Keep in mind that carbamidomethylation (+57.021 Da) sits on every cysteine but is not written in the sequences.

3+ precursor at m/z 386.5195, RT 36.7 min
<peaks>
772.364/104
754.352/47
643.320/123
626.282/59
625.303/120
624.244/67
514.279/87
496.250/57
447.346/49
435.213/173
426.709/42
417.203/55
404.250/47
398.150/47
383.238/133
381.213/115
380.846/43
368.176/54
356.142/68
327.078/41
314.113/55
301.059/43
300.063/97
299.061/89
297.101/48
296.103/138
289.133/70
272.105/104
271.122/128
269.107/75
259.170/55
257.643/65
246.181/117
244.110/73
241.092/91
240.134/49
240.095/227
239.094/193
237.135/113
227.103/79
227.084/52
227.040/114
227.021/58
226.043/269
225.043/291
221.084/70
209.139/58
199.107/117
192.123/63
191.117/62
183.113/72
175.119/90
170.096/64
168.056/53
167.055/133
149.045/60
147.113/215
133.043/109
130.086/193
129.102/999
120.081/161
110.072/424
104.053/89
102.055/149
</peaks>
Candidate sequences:
- CKPEEMHVK | 99%
Modifications: only the fixed ones; Molecular formula: C48H80N14O15S2; Calculated mass: 1156.5369 Da; Error: -0.2 ppm; Matched intensity: 50%; Backbone bonds with an ion: 7 of 8; Protein match: Beta-defensin 126 (DEFB126, Q9BYW3); Organism: Homo sapiens; Order not fixed by the main ion series: C1-K2
Peak assignments: 102.055 [imm E]; 104.053 [imm M]; 110.072 [imm H]; 129.102 [y1-H2O+]; 130.086 [y1-NH3+]; 133.043 [a1+]; 147.113 [y1+]; 192.123 [y3++]; 246.181 [y2+]; 257.643 [y4++]; 271.122 [b2-H2O+]; 272.105 [b2-NH3+]; 289.133 [b2+]; 356.142 [int PEE]; 368.176 [b3-H2O+]; 380.846 [precursor-NH3+++]; 383.238 [y3+]; 398.150 [int EMH]; 435.213 [y7++]; 514.279 [y4+]; 624.244 [int PEEMH]; 643.320 [y5+]; 754.352 [y6-H2O+]; 772.364 [y6+]

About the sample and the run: Species: Homo sapiens. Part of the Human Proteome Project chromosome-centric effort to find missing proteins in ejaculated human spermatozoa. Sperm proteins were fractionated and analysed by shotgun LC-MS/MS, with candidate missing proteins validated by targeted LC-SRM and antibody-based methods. Protease for the digest: trypsin. The experiment used HCD for fragmentation.